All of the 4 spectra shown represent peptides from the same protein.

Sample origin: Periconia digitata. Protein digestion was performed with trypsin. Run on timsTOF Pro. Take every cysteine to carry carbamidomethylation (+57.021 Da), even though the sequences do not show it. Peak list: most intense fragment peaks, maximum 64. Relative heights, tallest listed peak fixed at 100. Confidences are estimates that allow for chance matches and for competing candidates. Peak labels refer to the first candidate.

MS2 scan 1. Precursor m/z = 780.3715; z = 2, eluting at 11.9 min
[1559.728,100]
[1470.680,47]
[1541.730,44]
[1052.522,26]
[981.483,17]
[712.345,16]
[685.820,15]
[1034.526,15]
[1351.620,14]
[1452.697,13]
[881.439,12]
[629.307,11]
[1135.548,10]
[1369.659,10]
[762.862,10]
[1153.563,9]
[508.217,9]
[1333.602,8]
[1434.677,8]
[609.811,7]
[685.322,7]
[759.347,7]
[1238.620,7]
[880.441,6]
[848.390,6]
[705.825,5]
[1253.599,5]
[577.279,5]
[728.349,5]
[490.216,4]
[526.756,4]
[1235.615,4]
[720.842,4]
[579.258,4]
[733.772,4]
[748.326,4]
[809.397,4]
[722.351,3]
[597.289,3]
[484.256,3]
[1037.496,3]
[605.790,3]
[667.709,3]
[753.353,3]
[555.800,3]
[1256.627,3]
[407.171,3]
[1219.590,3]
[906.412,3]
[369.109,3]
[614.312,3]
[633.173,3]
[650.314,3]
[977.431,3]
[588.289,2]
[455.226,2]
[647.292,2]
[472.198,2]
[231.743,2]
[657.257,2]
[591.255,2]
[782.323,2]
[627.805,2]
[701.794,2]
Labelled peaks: y4 at 407.171 | y5-18 at 490.216 | y5 at 508.217 | b10^2+ at 526.756 | b11^2+ at 577.279 | y6 at 579.258 | b12^2+ at 627.805 | b13^2+ at 685.322 | b6 at 712.345 | b7 at 809.397 | y9 at 848.390 | b8 at 880.441 | y10 at 977.431 | b9 at 981.483 | b10 at 1052.522 | b11-18 at 1135.548 | b11 at 1153.563 | b13-18 at 1351.620 | b13 at 1369.659 | b14-18 at 1452.697 | b14 at 1470.680 | precursor at 1559.728
Proposed peptides:
* KPVEEEPATATTDTA (0.99)

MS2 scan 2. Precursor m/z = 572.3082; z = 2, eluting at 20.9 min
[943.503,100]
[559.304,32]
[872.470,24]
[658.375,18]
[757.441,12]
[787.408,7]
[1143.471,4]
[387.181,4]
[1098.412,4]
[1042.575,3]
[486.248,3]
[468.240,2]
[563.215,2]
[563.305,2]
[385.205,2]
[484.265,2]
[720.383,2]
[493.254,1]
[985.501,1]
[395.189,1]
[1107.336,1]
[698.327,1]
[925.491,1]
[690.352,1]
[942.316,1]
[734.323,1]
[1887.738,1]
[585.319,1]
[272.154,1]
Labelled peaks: b3 at 272.154 | int. VADV at 385.205 | b4 at 387.181 | b5-18 at 468.240 | b5 at 486.248 | y5 at 559.304 | precursor-18^2+ at 563.305 | b6 at 585.319 | y6 at 658.375 | y7 at 757.441 | y8 at 872.470 | y9-18 at 925.491 | y9 at 943.503 | y10 at 1042.575
Proposed peptides:
* TVADVVPESVK (0.99)

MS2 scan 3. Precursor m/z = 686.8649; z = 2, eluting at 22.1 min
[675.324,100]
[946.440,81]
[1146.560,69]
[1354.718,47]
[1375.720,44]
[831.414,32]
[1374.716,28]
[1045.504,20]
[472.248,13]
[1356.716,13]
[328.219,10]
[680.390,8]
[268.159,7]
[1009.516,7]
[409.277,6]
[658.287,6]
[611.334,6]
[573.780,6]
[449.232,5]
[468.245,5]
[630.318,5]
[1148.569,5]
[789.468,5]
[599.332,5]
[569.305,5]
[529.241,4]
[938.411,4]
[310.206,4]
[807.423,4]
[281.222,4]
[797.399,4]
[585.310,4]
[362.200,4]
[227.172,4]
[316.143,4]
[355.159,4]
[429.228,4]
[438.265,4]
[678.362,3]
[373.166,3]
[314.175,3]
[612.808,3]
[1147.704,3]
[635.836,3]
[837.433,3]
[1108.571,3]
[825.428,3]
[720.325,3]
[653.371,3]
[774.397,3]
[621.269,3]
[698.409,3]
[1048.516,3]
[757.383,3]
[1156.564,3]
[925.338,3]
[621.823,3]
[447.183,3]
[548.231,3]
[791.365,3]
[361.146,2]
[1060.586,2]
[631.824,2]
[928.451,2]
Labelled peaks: b2 at 227.172 | b3-18 at 310.206 | b3 at 328.219 | y3 at 362.200 | int. TVDG at 373.166 | b4-18 at 409.277 | int. LTVD at 429.228 | y4 at 449.232 | y11^2+ at 573.780 | b6 at 599.332 | y12^2+ at 630.318 | y6-17 at 658.287 | y6 at 675.324 | b7-18 at 680.390 | b7 at 698.409 | y7 at 774.397 | y8 at 831.414 | y9 at 946.440 | y10 at 1045.504 | y11 at 1146.560
Proposed peptides:
* ILTVDGVPESTNK (0.99)

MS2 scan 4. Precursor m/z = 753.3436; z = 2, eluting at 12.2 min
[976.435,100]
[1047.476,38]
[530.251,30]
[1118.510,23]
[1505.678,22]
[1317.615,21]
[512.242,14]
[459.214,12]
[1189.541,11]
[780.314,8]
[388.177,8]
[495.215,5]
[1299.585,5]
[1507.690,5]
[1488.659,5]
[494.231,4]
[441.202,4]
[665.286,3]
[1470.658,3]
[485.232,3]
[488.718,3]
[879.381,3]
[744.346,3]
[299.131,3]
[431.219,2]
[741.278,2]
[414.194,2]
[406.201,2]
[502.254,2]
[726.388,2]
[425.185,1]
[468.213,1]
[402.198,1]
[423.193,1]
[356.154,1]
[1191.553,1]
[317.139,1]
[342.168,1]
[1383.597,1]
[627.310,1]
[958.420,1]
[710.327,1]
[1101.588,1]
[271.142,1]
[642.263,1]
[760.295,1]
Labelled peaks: b3-18 at 299.131 | b3 at 317.139 | b4 at 388.177 | y4 at 406.201 | a5 at 431.219 | b5-18 at 441.202 | b5 at 459.214 | y10^2+ at 488.718 | b6-18 at 512.242 | b6 at 530.251 | b7 at 627.310 | y7 at 665.286 | b8 at 726.388 | precursor-18^2+ at 744.346 | y8 at 780.314 | y9 at 879.381 | y10-18 at 958.420 | y10 at 976.435 | y11 at 1047.476 | y12 at 1118.510 | y13 at 1189.541 | y14-18 at 1299.585 | y14 at 1317.615 | precursor at 1505.678
Proposed peptides:
* STQAAAPVDSGDGMAK (0.99)

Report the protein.
Phosphatidylinositol transfer protein SFH5 (PDIGIT_LOCUS13756, A0A9W4UQR0).

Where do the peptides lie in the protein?
TVADVVPESVK (12-22), STQAAAPVDSGDGMAK (31-46), KPVEEEPATATTDTA (81-95), ILTVDGVPESTNK (194-206).

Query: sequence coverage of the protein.
covered=55; length=377 residues; coverage=15%